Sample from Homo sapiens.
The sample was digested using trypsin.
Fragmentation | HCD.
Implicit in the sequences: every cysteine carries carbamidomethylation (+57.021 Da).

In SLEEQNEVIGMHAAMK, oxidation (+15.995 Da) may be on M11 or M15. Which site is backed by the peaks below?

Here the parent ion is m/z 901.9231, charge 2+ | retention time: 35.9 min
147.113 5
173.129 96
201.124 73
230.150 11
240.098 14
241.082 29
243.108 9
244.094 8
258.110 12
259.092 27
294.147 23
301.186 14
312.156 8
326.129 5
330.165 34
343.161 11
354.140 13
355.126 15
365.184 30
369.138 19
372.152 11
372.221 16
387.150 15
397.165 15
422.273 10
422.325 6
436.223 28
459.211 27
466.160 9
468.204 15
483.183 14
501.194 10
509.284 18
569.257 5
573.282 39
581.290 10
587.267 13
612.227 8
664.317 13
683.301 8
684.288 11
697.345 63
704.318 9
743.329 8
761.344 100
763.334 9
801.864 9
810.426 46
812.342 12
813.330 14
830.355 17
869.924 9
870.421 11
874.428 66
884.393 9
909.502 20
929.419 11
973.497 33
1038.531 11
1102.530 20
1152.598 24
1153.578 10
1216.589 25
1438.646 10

The location is M15: SLEEQNEVIGMHAAM(ox)K. What is seen for y3 at 365.184, y4 at 436.223 and y5 at 573.282 fits M15 and does not fit M11.

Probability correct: 0.99
Identified fragments: 147.113 is y1; 173.129 is a2; 201.124 is b2; 230.150 is y2-CH4SO; 240.098 is int(EQ-H2O); 241.082 is int(EE-H2O); 243.108 is int(QN); 244.094 is int(NE); 258.110 is int(EQ); 259.092 is int(EE); 294.147 is y2; 301.186 is y3-CH4SO; 312.156 is b3-H2O; 326.129 is int(GMH); 330.165 is b3; 343.161 is int(NEV); 354.140 is int(EQN-H2O); 365.184 is y3; 369.138 is int(EEQ-H2O); 372.152 is int(EQN); 372.221 is y4-CH4SO; 387.150 is int(EEQ); 397.165 is int(GMHA); 436.223 is y4; 459.211 is b4; 501.194 is int(EEQN); 509.284 is y5-CH4SO; 569.257 is b5-H2O; 573.282 is y5; 587.267 is b5; 664.317 is y12-NH3²⁺; 683.301 is b6-H2O; 684.288 is b6-NH3; 697.345 is y7-CH4SO; 704.318 is y6; 761.344 is y7; 801.864 is y14²⁺; 810.426 is y8-CH4SO; 812.342 is b7-H2O; 813.330 is b7-NH3; 830.355 is b7; 869.924 is precursor-CH4SO²⁺; 870.421 is precursor-CH4SO²⁺ M+1; 874.428 is y8; 909.502 is y9-CH4SO; 929.419 is b8; 973.497 is y9; 1102.530 is y10; 1216.589 is y11; 1438.646 is b13